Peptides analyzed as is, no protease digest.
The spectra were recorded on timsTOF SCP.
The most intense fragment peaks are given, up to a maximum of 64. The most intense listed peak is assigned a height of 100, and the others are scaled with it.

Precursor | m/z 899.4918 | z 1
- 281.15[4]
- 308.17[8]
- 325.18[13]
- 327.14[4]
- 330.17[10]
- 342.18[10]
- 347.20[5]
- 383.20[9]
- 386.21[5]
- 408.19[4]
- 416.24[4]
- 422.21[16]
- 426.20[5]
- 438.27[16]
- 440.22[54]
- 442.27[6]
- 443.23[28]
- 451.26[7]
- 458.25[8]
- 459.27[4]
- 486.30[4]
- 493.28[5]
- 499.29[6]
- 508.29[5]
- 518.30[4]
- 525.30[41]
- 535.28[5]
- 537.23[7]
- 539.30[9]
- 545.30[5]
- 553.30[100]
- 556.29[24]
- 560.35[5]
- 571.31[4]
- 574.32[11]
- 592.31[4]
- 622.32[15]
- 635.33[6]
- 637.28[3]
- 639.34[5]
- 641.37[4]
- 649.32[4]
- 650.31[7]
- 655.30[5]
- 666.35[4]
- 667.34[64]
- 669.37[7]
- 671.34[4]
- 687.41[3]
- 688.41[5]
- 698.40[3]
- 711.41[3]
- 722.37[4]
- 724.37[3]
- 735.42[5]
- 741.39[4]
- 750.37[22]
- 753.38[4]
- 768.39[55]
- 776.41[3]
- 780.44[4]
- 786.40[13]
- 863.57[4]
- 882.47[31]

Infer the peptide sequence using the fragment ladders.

The precursor ion (m/z 899.4918, charge 1+) has a neutral mass of 898.485 Da.

y ions: C-terminus first, starting mass water plus a proton (19.018):
y 347.20: +328.18 = residues not identified by this step
y 574.32: +227.12 = perhaps A + R, or L/I + N, or Q + V (order unknown)
y 687.41: +113.09 = L/I
Beyond the last y ion, up to the whole peptide (MH+): 212.08 = perhaps D + P (order unknown)

Here is the b series, read from the N-terminus and starting from a proton (1.007):
b 383.20: +382.19 = residues not identified by this step
b 440.22: +57.02 = G
b 553.30: +113.08 = L/I
b 667.34: +114.04 = N
b 768.39: +101.05 = T
Difference between MH+ less water and the last b ion: 113.09 = L/I

Joining the ladders at b 383.20 and y 574.32: 57.02 = G

What the steps support is <212.08>LGGLNTL; they leave the rest open. Any L could be I.

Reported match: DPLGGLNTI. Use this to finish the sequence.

212.08 = DP (calculated 212.080)
Its calculated mass is 898.476 Da, and the precursor gives 898.485.

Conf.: 0.99
Fragment annotation:
| m/z | ion |
|---|---|
| 325.18 | int PLGG |
| 342.18 | int GGLN |
| 347.20 | y3 |
| 383.20 | b4 |
| 386.21 | int GLNT |
| 422.21 | b5-H2O |
| 438.27 | int PLGGL |
| 440.22 | b5 |
| 442.27 | y4-H2O |
| 499.29 | y5-H2O |
| 525.30 | a6 |
| 535.28 | b6-H2O |
| 553.30 | b6 |
| 574.32 | y6 |
| 639.34 | a7 |
| 650.31 | b7-NH3 |
| 667.34 | b7 |
| 687.41 | y7 |
| 750.37 | b8-H2O |
| 768.39 | b8 |
| 882.47 | precursor-NH3 |